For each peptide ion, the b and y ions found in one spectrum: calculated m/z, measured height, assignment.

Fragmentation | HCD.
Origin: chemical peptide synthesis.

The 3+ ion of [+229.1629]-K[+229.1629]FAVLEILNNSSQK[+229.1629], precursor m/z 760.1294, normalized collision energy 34
367.7519	2 <b2^2>
376.2757	12 <y1>
403.2704	11 <b3^2>
452.8047	19 <b4^2>
453.7458	1 <y6^2>
504.3343	8 <y2>
509.3467	19 <b5^2>
573.8680	100 <b6^2>
587.4281	2 <b1>
591.3663	16 <y3>
630.4100	60 <b7^2>
678.3984	14 <y4>
686.9520	22 <b8^2>
743.9735	13 <b9^2>
792.4413	12 <y5>
800.9950	4 <b10^2>
805.5336	2 <b3>
844.5110	3 <b11^2>
904.6021	3 <b4>
906.4843	16 <y6>
1017.6861	2 <b5>
1019.5683	7 <y7>
1132.6523	2 <y8>
1146.7288	5 <b6>
1259.8127	3 <b7>

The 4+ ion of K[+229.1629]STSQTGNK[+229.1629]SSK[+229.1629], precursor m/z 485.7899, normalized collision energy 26
223.1522	5 <b2^2>
376.2757	7 <y1>
431.7452	9 <b6^2>
445.2972	21 <b2>
454.3025	13 <y4^2>
460.2560	5 <b7^2>
463.3078	12 <y2>
493.2840	12 <b10^3>
511.3239	17 <y5^2>
539.8347	99 <y6^2>
546.3448	34 <b3>
550.3398	34 <y3>
590.3585	100 <y7^2>
633.3769	13 <b4>
654.3878	34 <y8^2>
697.9038	11 <y9^2>
761.4355	6 <b5>

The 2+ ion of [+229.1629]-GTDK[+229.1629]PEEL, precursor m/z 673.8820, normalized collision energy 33
287.1917	5 <b1>
388.2393	4 <b2>
430.7657	40 <b4^2>
479.2921	6 <b5^2>
487.2399	7 <y4>
503.2663	100 <b3>
543.8134	56 <b6^2>
608.3347	73 <b7^2>
844.4977	63 <y5>
860.5242	5 <b4>
959.5247	3 <y6>
1060.5724	6 <y7>

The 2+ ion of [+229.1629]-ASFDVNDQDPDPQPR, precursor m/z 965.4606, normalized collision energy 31
272.1717	3 <y2>
301.2073	5 <b1>
388.2393	3 <b2>
497.2831	100 <y4>
535.3077	2 <b3>
650.3347	9 <b4>
709.3628	18 <y6>
749.4031	2 <b5>
863.4460	1 <b6>
952.4483	2 <y8>
978.4730	5 <b7>
1221.5585	8 <b9>
1433.6382	2 <b11>

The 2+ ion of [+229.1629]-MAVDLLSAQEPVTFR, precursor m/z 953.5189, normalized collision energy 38
175.1190	33 <y1>
322.1874	9 <y2>
361.2107	68 <b1>
423.2350	9 <y3>
432.2478	74 <b2>
522.3035	1 <y4>
531.3162	30 <b3>
619.3562	70 <y5>
646.3431	100 <b4>
748.3988	5 <y6>
759.4272	36 <b5>
872.5113	23 <b6>
876.4574	5 <y7>
947.4945	9 <y8>
959.5433	11 <b7>
1030.5804	5 <b8>
1034.5265	19 <y9>
1147.6106	13 <y10>
1158.6390	7 <b9>
1260.6947	28 <y11>
1287.6816	9 <b10>
1375.7216	13 <y12>
1474.7900	6 <y13>
1545.8271	10 <y14>

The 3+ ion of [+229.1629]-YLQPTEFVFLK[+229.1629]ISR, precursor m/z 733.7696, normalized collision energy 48
175.1190	27 <y1>
262.1510	10 <y2>
375.2350	7 <y3>
393.2336	100 <b1>
423.2921	2 <y5^2>
496.8264	2 <y6^2>
506.3176	68 <b2>
634.3762	73 <b3>
684.4161	1 <y9^2>
732.4929	6 <y4>
783.4663	2 <y11^2>
832.4766	4 <b5>
845.5770	5 <y5>
961.5192	10 <b6>
992.6454	8 <y6>
1091.7139	4 <y7>
1108.5876	3 <b7>
1238.7822	3 <y8>
1367.8248	2 <y9>
1468.8726	1 <y10>
1565.9253	3 <y11>

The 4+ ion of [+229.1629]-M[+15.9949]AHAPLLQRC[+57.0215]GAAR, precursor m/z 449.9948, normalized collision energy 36
175.1190	12 <y1>
246.1561	2 <y2>
293.1544	31 <b3^2>
328.6730	4 <b4^2>
345.6768	1 <y6^2>
374.2146	4 <y4>
377.2056	9 <b1>
381.2135	8 <y10^3>
409.7061	6 <y7^2>
433.7414	2 <b6^2>
448.2427	16 <b2>
466.2482	26 <y8^2>
522.7902	30 <y9^2>
534.2453	6 <y5>
571.3166	100 <y10^2>
585.3016	8 <b3>
606.8351	20 <y11^2>
656.3387	3 <b4>
776.4079	1 <b12^2>